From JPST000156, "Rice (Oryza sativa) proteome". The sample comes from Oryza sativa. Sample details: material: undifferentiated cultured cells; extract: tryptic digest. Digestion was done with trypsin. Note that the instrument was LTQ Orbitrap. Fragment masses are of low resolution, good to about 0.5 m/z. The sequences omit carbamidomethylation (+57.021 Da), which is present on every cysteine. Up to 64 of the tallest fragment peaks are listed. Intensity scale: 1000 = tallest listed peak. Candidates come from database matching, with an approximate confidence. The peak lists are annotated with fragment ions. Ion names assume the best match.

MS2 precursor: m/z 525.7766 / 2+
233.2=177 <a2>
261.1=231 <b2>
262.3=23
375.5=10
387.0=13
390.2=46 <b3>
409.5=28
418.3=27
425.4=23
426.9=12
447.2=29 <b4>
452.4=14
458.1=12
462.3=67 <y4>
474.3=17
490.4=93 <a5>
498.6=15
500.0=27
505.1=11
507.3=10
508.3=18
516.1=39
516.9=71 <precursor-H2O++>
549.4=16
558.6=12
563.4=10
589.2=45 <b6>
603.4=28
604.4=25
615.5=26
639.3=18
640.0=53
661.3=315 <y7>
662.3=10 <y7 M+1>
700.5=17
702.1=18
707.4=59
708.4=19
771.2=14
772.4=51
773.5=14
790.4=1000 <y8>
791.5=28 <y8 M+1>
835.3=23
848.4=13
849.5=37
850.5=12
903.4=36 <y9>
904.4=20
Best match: FLEGAASIDK [near certain]
PTMs: none | Chemical formula: C47H75N11O16 | Matched intensity: 73% | Precursor neutral mass: 1049.539 Da